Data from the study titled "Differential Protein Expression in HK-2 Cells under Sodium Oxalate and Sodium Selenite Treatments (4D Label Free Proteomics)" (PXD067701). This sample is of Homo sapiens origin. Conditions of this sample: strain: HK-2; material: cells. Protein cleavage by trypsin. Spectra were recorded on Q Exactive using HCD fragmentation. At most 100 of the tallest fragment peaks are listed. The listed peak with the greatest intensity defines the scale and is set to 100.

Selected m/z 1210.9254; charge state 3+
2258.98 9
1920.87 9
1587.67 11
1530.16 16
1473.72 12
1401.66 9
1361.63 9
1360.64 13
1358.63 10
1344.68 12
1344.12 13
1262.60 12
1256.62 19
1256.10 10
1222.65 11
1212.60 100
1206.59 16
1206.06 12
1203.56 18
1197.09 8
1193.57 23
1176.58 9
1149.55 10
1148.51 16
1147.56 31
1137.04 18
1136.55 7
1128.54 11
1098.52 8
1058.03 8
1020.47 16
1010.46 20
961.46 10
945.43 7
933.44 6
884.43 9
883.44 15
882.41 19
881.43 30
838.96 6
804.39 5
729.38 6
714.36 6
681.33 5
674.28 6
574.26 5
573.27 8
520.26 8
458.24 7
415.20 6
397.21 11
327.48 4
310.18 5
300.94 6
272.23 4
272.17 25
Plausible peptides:
1) SALWDSGLDYLHGTGHGVGSFLNVHEGPC(cam)GISYK [probable]
Monoisotopic mass: 3629.6998 Da; Precursor error: +15.0 ppm; Explained intensity: 26%; From protein: Xaa-Pro aminopeptidase 1 (XPNPEP1, Q9NQW7); Species: Homo sapiens; Measured neutral mass: 3629.754 Da
Peak assignments:
- y2, 310.18
- y3, 397.21
- y8, 881.43
- y9, 1010.46
- y10^2, 574.26
- y12, 1360.64
- y13, 1473.72
- y20^2, 1058.03
- y22^2, 1137.04
- b4, 458.24
- b5, 573.27
- b9, 945.43
- b12, 1358.63
- y22-NH3^2, 1128.54
- b11-H2O, 1203.56
- int LWD, 415.20